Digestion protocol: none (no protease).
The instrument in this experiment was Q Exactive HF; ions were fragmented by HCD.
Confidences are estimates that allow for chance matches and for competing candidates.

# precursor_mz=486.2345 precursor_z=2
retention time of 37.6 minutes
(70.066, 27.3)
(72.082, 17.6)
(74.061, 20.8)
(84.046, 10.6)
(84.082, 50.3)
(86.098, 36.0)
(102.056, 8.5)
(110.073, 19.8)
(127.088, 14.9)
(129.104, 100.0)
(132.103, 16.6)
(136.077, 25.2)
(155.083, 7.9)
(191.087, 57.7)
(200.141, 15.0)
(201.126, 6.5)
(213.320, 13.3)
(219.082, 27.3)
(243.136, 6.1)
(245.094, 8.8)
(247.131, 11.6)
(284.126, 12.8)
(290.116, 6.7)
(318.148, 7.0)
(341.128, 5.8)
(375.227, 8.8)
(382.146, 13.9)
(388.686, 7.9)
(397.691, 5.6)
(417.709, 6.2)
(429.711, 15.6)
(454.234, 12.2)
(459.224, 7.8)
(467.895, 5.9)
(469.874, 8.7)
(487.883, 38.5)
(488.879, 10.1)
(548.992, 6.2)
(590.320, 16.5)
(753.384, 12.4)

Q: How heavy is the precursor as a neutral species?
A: The value is 970.454 Da, the product of (m/z − 1.00728) and 2.

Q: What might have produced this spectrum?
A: {"M[Oxidation]AYGSAKDL": "99%"}

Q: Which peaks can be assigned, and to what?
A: 84.082 Imm-K-NH3; 86.098 Imm-L/I; 132.103 y1; 136.077 Imm-Y; 155.083 b2-CH4SO; 191.087 a2; 219.082 b2; 247.131 y2; 318.148 b3-CH4SO; 375.227 y3; 382.146 b3; 454.234 prec-CH4SO^2; 590.320 y6; 753.384 y7